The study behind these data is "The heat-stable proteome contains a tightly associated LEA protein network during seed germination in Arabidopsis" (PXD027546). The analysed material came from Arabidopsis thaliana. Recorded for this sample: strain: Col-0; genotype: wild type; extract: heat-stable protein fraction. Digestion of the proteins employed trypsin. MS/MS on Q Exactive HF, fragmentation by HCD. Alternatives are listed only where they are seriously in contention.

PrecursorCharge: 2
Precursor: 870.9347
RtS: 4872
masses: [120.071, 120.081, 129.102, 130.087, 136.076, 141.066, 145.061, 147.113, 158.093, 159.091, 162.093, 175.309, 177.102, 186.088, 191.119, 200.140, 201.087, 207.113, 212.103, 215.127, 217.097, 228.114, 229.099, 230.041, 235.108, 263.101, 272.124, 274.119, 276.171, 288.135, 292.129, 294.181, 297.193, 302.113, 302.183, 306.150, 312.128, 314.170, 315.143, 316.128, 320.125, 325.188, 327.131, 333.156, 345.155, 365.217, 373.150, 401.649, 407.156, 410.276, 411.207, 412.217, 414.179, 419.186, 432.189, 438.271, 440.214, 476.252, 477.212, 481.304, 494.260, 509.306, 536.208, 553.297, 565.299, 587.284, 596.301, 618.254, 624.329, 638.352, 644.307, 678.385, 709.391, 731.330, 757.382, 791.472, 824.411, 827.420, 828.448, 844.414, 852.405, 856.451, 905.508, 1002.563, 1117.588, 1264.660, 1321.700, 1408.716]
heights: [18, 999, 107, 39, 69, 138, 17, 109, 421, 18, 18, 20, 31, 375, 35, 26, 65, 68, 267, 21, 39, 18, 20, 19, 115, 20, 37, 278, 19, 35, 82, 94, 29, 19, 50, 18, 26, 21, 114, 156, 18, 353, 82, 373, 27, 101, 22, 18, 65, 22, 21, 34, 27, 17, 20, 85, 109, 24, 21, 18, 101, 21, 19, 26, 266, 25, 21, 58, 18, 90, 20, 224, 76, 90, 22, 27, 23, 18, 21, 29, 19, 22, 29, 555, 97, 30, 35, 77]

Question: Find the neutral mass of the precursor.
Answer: 1739.855 Da, where the mass equals 2 times (m/z − 1.00728).

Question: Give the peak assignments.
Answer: y1 +K at 147.113, y2 +F at 294.181, y3 +A at 365.217, y4 +E at 494.260, y5 +A at 565.299, y6 +I at 678.385, y7 +I at 791.472, y8 +N at 905.508, y9 +P at 1002.563, y10 +D at 1117.588, y11 +F at 1264.660, y13 +SG at 1408.716, b2 +NA at 186.088, b3 +F at 333.156, b5 +SG at 477.212, y1-H2O at 129.102, y1-NH3 at 130.087, y2-H2O at 276.171, y4-H2O at 476.252, y11-NH3²⁺ at 624.329, b3-H2O at 315.143, b3-NH3 at 316.128, a2 at 158.093, int SG at 145.061, int AE at 201.087, int FS-CO at 207.113, int PN at 212.103, int FS-H2O at 217.097, int FS at 235.108, int FD at 263.101, int AEA at 272.124, int FSG-H2O at 274.119, int FSG at 292.129, int IAE at 314.170, int GFD at 320.125, int PNI at 325.188, int DPN at 327.131, int SGFD at 407.156, int PNII at 438.271, int DPNI at 440.214, int PNIIA at 509.306, int PNIIAE at 638.352, Imm-F at 120.081

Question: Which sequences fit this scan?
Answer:
#1 NAFSGFDPNIIAEAFK (confident, 99%)

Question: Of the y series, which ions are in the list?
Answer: y1, y2, y3, y4, y5, y6, y7, y8, y9, y10, y11 and y13.